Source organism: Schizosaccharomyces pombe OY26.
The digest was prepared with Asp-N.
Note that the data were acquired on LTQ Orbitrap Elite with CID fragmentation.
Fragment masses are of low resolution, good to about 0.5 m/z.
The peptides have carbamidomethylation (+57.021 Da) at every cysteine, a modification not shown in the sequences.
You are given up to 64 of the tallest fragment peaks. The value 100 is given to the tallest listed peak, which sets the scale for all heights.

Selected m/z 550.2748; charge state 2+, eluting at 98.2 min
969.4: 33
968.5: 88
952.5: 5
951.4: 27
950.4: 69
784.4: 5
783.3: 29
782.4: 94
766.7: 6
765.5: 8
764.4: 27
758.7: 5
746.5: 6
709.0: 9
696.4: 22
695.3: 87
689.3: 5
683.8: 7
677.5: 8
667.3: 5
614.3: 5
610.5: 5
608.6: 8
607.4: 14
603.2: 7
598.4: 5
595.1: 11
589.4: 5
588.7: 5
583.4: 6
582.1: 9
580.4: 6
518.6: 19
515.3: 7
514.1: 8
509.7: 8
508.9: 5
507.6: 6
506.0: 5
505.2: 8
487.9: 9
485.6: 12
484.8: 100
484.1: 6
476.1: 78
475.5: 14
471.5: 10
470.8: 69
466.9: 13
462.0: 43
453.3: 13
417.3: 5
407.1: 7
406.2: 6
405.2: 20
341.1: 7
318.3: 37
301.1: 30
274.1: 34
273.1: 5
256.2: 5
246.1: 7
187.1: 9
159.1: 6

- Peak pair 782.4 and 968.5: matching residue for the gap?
  The gap amounts to 186.1; the matching residue is tryptophan (W) at residue mass 186.1.

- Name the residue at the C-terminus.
  Residue: leucine or isoleucine (L/I).

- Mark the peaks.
  318.3	y2
405.2	y3
453.3	b4
582.1	b5
695.3	b6
782.4	b7
968.5	b8
484.8	b8++
677.5	b6-H2O
764.4	b7-H2O
950.4	b8-H2O
159.1	immonium W
406.2	y3 isotope
696.4	b6 isotope
765.5	b7-H2O isotope
783.3	b7 isotope
951.4	b8-H2O isotope
969.4	b8 isotope

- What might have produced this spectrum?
  DSIHELSWI, high, 99%

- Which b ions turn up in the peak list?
  b4, b5, b6, b7 and b8.

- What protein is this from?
  ATP-dependent 6-phosphofructokinase (pfk1, O42938), residues 630 to 638.